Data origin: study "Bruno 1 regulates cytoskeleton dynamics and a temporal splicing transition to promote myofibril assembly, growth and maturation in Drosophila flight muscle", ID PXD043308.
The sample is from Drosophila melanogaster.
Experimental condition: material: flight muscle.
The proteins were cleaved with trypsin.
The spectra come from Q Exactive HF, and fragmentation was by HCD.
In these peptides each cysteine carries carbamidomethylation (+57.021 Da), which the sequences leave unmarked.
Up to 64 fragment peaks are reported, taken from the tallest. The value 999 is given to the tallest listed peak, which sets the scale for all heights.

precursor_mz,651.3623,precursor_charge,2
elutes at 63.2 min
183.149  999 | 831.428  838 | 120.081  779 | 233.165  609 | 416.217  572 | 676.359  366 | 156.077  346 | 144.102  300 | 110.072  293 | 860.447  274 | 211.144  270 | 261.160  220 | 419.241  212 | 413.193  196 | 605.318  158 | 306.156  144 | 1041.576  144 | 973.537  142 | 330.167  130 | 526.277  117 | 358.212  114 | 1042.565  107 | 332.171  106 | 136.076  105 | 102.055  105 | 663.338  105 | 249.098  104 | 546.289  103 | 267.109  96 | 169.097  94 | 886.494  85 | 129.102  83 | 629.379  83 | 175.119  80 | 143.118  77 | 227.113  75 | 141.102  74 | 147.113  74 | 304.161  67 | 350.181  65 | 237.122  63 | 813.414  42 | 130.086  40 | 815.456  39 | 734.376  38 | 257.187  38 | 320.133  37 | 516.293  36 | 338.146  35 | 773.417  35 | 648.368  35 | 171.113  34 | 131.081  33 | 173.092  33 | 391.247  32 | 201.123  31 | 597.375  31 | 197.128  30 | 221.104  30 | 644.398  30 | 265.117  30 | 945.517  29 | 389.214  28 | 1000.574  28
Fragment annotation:
imm(H): 110.072
imm(F): 120.081
int PA-CO: 141.102
y1: 156.077
int PA: 169.097
int LP-CO: 183.149
int LP: 211.144
y2: 227.113
a2: 233.165
b2: 261.160
int PAH: 306.156
y5++: 332.171
b3: 358.212
y3: 413.193
y7++: 416.217
int IPAH: 419.241
int PIPAH: 516.293
y4: 526.277
int PAHIW: 605.318
int PIPAHI: 629.379
y5: 663.338
int PAHIWA: 676.359
y6: 734.376
y7: 831.428
y9: 1041.576
Plausible peptides:
1. FLPIPAHIWAH (99%)
Precursor mass error: +1.5 ppm
Bonds covered: 9 of 10
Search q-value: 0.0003
From protein: GH20802p (Dmel\CG2233, Q9W3L4)
Residues: 310-320
Organism: Drosophila melanogaster
Residues whose order the peaks leave open: F1-L2